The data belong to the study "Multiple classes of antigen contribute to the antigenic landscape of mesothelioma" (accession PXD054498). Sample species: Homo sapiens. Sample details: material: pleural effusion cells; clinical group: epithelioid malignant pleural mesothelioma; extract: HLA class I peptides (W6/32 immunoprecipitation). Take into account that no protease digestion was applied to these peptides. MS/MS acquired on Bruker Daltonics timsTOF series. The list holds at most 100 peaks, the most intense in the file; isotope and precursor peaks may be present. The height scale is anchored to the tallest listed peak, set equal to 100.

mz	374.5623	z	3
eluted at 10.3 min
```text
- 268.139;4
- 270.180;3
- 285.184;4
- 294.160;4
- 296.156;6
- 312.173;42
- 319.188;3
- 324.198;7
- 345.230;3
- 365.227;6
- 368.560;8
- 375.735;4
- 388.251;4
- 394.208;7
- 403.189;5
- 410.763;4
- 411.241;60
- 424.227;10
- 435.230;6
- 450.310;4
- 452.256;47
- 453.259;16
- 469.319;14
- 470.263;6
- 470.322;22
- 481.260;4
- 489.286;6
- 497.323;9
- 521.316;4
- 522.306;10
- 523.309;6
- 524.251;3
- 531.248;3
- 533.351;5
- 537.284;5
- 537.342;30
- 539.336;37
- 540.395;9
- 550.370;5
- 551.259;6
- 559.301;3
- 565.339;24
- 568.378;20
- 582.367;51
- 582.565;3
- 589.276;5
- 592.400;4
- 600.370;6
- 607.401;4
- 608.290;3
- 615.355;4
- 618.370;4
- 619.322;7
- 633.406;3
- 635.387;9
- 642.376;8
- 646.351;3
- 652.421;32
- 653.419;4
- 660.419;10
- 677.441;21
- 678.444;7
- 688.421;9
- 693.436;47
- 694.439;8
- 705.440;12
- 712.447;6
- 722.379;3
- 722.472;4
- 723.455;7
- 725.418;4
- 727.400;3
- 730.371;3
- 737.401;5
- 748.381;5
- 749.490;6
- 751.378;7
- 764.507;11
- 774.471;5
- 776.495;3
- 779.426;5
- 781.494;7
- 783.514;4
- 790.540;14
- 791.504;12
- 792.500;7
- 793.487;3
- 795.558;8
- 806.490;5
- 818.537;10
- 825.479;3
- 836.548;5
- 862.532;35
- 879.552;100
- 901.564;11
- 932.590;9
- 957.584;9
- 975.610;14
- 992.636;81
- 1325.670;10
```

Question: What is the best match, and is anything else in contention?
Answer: ELARLKVHR
Confidence: confident
Competing matches: none

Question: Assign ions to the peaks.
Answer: y6^3 (270.180); y2-H2O (294.160); b3-H2O (296.156); y2 (312.173); int. KVH (365.227); p-H2O^3 (368.560); y3-NH3 (394.208); y3 (411.241); b4-H2O (452.256); b4-H2O 13C (453.259); int. ARLK (469.319); b4 (470.263); y4-NH3 (522.306); y4-NH3 13C (523.309); y4 (539.336); b5-H2O (565.339); y5-NH3 (635.387); y5 (652.421); y5 13C (653.419); b6-H2O (693.436); b6-H2O 13C (694.439); y6-NH3 (791.504); y6-NH3 13C (792.500); b7-NH3 (793.487); y7-NH3 (862.532); y7 (879.552); y8-NH3 (975.610); y8 (992.636)